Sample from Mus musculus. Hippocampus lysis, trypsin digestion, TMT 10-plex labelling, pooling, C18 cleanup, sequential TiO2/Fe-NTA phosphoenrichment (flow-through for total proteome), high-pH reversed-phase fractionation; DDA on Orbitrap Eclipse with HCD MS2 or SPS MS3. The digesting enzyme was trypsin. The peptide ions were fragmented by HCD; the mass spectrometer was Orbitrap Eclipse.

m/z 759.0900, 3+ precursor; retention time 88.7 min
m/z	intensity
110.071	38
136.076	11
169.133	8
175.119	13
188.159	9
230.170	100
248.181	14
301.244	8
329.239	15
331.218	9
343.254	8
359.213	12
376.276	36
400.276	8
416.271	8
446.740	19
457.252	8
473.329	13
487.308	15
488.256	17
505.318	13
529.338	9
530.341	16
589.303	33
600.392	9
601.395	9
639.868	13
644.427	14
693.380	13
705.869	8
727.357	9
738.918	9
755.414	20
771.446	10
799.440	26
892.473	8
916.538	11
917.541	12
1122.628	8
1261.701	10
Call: (tmt)-EETPIPTPGSITIPRPQGR
Match confidence: strong, 90%
Chemical formula: C97[13C]4H168N27[15N]O31 | Explained intensity: 43% | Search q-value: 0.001 | Observed mass: 2274.248 Da | Stretches of unproven order: P4-I5, P6-T7, P8-R15, P16-G18
Fragment matches: 175.119 [y1], 457.252 [y4], 639.868 [y12²⁺], 738.918 [y14²⁺], 359.213 [b1], 488.256 [b2], 589.303 [b3], 799.440 [b5], 693.380 [y6-NH3], 1261.701 [y12-NH3], 331.218 [a1], 771.446 [a5], 230.170 [intact tag]